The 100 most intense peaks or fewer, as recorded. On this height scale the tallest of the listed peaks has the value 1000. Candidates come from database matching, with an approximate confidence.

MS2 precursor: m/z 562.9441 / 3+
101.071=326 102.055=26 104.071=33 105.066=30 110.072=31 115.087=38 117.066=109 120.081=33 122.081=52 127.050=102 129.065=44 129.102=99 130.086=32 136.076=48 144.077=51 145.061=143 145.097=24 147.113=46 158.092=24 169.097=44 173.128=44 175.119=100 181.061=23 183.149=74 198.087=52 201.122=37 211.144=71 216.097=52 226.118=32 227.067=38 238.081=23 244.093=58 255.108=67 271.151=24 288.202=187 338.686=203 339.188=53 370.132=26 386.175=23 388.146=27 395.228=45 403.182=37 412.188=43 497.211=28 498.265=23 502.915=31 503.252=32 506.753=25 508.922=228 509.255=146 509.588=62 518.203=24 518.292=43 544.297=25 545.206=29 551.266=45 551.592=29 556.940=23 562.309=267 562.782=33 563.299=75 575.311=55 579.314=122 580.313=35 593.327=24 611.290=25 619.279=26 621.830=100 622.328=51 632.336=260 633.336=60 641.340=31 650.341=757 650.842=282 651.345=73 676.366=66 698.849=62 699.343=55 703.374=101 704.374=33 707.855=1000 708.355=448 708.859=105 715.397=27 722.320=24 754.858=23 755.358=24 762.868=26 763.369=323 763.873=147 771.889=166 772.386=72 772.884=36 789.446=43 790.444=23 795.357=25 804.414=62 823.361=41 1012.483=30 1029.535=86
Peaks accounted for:
imm(Q) 101.071
imm(E) 102.055
a2 117.066
b2-H2O 127.050
AG internal 129.065
b2 145.061
y1-NH3 158.092
y1 175.119
SQ-H2O internal 198.087
SQ internal 216.097
PQ internal 226.118
QD internal 244.093
b3-H2O 255.108
GGR internal 271.151
y2 288.202
b4-H2O 370.132
DGGR internal 386.175
b4 388.146
y10-NH3 2+ 506.753
y4 518.292
precursor-H2O 3+ 556.940
y5 575.311
y11 2+ 593.327
y12 2+ 621.830
y12 2+ isotope 622.328
y6 632.336
y6 isotope 633.336
y13-H2O 2+ 641.340
y13 2+ 650.341
y13 2+ isotope 650.842
y13 2+ 2nd isotope 651.345
y14-H2O 2+ 698.849
y7 703.374
y7 isotope 704.374
y14 2+ 707.855
y14 2+ isotope 708.355
y14 2+ 2nd isotope 708.859
y15-H2O 2+ 762.868
y15-NH3 2+ 763.369
y15-NH3 2+ isotope 763.873
y15 2+ 771.889
y15 2+ isotope 772.386
y15 2+ 2nd isotope 772.884
y8 804.414
y10 1029.535
Interpretation: GSQDGGRPQTAGGTELR
How sure: 0.99
Formula: C66H111N25O27
Theoretical neutral mass: 1685.8081 Da
Error: +1.4 ppm
Matched intensity: 67%
Bonds covered: 13 of 16
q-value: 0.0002

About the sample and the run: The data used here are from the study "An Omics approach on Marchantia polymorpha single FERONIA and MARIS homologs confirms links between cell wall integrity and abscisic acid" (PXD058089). Biological source: Marchantia polymorpha. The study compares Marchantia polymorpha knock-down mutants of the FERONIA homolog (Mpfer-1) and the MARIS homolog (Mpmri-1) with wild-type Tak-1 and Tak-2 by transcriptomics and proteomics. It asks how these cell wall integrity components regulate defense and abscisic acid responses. Proteins were proteolysed with trypsin. The peptide ions were fragmented by HCD; the mass spectrometer was Q Exactive Plus.